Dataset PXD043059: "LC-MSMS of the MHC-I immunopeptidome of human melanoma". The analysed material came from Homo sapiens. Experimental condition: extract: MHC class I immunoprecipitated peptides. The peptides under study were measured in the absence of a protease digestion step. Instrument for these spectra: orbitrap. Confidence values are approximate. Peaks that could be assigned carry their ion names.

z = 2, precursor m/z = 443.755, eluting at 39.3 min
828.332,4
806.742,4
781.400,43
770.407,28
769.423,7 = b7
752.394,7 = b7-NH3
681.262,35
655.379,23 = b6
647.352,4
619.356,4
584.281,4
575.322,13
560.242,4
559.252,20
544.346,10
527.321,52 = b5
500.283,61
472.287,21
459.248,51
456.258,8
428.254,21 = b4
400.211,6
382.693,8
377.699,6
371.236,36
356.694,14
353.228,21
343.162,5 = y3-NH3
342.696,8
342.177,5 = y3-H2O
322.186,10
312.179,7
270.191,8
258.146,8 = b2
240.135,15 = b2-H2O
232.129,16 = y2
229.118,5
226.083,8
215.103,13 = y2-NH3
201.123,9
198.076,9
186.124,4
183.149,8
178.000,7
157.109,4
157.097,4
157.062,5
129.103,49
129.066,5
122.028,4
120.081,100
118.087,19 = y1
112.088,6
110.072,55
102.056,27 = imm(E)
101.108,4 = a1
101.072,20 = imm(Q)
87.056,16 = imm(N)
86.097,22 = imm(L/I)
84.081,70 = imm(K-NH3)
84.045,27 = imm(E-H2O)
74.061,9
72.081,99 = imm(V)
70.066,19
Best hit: KEIGVQNV
Confidence: 99%
Molecular formula: C38H67N11O13
Matched intensity: 39%
Cleavages seen: 5 of 7
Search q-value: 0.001
Species: Homo sapiens